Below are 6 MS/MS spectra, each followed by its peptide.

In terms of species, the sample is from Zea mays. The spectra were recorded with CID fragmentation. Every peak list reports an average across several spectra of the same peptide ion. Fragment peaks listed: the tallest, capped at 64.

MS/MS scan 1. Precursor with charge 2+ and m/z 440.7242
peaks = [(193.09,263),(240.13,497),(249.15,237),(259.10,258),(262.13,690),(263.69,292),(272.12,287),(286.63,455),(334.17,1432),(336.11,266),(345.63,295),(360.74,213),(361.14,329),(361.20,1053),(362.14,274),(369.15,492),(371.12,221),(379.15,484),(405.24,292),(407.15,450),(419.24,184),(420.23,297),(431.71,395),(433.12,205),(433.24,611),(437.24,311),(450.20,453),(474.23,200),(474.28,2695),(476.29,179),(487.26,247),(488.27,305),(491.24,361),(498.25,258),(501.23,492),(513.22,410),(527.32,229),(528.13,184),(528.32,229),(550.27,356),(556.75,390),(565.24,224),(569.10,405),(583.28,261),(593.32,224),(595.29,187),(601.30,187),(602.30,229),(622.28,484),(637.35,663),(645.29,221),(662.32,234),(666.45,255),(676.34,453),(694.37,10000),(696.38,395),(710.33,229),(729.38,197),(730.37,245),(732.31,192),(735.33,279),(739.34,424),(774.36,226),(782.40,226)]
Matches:
- GEGYLVDK, very high
Bonds covered: 5 of 7
Fragment matches: 262.13 -> y2 | 334.17 -> int(GYL) | 361.20 -> y3 | 379.15 -> a4 | 407.15 -> b4 | 431.71 -> precursor-H2O++ | 433.24 -> int(GYLV) | 474.28 -> y4 | 491.24 -> int(YLVD) | 601.30 -> b6-H2O | 637.35 -> y5 | 676.34 -> y6-H2O | 694.37 -> y6

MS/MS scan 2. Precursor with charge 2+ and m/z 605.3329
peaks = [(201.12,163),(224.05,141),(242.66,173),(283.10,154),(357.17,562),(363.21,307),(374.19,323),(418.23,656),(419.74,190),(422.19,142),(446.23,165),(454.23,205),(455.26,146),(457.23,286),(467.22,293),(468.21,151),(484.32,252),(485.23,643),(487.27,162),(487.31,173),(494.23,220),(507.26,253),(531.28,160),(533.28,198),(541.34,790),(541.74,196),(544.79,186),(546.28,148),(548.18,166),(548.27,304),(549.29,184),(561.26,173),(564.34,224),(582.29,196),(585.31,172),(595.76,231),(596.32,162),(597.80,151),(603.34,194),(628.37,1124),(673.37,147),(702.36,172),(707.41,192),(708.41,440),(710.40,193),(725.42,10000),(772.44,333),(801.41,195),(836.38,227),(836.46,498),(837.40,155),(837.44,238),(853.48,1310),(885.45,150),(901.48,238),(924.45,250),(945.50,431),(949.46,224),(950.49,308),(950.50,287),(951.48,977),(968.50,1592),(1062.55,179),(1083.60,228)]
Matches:
- GALDQPSGPVLR, very high
Bonds covered: 6 of 11
Fragment matches: 357.17 -> b4 | 363.21 -> y7++ | 418.23 -> y8-H2O++ | 457.23 -> a5 | 467.22 -> b5-H2O | 484.32 -> y4 | 485.23 -> b5 | 541.34 -> y5 | 596.32 -> precursor-H2O++ | 628.37 -> y6 | 707.41 -> y7-H2O | 725.42 -> y7 | 836.46 -> y8-NH3 | 853.48 -> y8 | 950.50 -> y9-H2O | 951.48 -> y9-NH3 | 968.50 -> y9

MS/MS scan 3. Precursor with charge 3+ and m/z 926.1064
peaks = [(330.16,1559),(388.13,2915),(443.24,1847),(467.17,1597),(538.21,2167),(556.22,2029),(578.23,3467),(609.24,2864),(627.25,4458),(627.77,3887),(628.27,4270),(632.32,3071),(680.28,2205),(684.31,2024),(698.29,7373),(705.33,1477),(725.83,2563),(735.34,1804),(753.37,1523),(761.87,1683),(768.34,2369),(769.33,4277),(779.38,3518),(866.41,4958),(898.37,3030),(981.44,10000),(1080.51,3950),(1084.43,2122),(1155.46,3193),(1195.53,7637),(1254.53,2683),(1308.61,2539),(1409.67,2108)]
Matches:
- EEEPAAAAEGEAVLTLDVDSFDEAVAK, very high
Bonds covered: 17 of 26
Protein's organism: Zea mays
Fragment matches: 330.16 -> int(TLD) | 388.13 -> b3 | 443.24 -> int(LTLD) | 467.17 -> b4-H2O | 538.21 -> b5-H2O | 556.22 -> b5 | 609.24 -> b6-H2O | 627.25 -> b6 | 632.32 -> y6 | 680.28 -> b7-H2O | 698.29 -> b7 | 705.33 -> y13++ | 753.37 -> y14-NH3++ | 761.87 -> y14++ | 769.33 -> b8 | 779.38 -> y7 | 866.41 -> y8 | 898.37 -> b9 | 981.44 -> y9 | 1080.51 -> y10 | 1084.43 -> b11 | 1155.46 -> b12 | 1195.53 -> y11 | 1254.53 -> b13 | 1308.61 -> y12 | 1409.67 -> y13

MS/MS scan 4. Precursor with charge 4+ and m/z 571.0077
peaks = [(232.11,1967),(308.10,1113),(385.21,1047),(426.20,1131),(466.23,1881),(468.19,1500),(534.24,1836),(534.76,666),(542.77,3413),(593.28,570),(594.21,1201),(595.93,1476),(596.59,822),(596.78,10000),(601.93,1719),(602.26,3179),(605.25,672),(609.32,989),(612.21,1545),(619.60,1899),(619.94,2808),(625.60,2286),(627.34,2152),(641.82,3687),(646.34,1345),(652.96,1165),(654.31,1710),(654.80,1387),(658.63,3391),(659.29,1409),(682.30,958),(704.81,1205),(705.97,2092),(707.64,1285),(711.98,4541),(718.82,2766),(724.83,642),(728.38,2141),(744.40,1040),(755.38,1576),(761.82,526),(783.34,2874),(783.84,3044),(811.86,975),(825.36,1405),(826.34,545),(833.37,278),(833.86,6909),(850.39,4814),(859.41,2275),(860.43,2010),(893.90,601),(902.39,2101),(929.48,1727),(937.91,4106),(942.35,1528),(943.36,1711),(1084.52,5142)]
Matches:
- FC(+57.02)VAHTEEDWRPGTEQYR, very high
Bonds covered: 11 of 17
Fragment matches: 308.10 -> b2 | 466.23 -> y3 | 468.19 -> int(C(+57.02)VAH) | 534.24 -> y17++++ | 596.78 -> y9++ | 601.93 -> y14+++ | 602.26 -> y14+++ isotope | 625.60 -> y15+++ | 654.31 -> y10++ | 654.80 -> y10++ isotope | 658.63 -> y16+++ | 711.98 -> y17+++ | 718.82 -> y11++ | 783.34 -> y12++ | 783.84 -> y12++ isotope | 825.36 -> y13-NH3++ | 833.37 -> y7-NH3 | 833.86 -> y13++ | 850.39 -> y7 | 902.39 -> y14++ | 937.91 -> y15++

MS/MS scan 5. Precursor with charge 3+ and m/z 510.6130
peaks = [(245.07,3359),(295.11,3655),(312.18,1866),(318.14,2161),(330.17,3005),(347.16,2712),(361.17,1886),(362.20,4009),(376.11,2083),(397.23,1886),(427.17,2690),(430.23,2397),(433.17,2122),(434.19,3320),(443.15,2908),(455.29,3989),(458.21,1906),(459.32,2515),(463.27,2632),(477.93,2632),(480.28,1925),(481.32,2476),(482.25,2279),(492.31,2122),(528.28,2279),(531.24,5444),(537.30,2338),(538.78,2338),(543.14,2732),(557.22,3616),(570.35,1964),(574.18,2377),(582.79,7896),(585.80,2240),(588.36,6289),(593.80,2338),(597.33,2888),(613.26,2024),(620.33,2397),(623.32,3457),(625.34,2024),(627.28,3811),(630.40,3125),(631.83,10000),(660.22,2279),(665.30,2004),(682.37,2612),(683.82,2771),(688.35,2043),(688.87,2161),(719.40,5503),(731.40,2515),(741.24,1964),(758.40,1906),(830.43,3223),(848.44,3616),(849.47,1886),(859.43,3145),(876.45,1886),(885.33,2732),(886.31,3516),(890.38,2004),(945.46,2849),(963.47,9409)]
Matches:
- GPLVSIDEMEAIKK, very high
Bonds covered: 8 of 13
Fragment matches: 376.11 -> int(DEM) | 397.23 -> int(PLVS) | 459.32 -> y4 | 482.25 -> y8++ | 538.78 -> y9++ | 570.35 -> y5-H2O | 588.36 -> y5 | 623.32 -> y11-NH3++ | 625.34 -> int(PLVSID) | 631.83 -> y11++ | 682.37 -> b7 | 683.82 -> b13-NH3++ | 688.35 -> y12++ | 719.40 -> y6 | 830.43 -> y7-H2O | 848.44 -> y7 | 945.46 -> y8-H2O | 963.47 -> y8

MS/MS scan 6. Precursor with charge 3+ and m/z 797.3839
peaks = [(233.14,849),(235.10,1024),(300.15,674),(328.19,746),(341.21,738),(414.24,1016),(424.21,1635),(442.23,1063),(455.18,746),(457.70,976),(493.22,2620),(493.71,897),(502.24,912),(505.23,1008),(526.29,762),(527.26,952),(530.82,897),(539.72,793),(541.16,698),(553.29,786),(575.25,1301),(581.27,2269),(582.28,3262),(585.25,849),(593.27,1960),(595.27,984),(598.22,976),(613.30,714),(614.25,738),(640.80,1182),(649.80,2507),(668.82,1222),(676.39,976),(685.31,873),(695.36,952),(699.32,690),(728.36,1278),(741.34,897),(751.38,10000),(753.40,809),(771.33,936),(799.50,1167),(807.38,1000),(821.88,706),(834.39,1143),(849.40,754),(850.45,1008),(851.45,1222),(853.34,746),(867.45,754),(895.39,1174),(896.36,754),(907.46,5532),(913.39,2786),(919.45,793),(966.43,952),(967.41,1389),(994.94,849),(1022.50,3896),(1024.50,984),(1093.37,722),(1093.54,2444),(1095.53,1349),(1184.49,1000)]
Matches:
- EALAGGGGQGDAAELADGVGLWYGR, very high
Bonds covered: 12 of 24
Fragment matches: 424.21 -> b5-H2O | 442.23 -> b5 | 581.27 -> y4 | 595.27 -> b8-H2O | 613.30 -> b8 | 695.36 -> y13-NH3++ | 741.34 -> b9 | 751.38 -> y6 | 850.45 -> y7 | 895.39 -> b11-H2O | 896.36 -> b11-NH3 | 907.46 -> y8 | 913.39 -> b11 | 966.43 -> b12-H2O | 967.41 -> b12-NH3 | 994.94 -> y21-NH3++ | 1022.50 -> y9 | 1093.54 -> y10 | 1095.53 -> y23++ | 1184.49 -> b14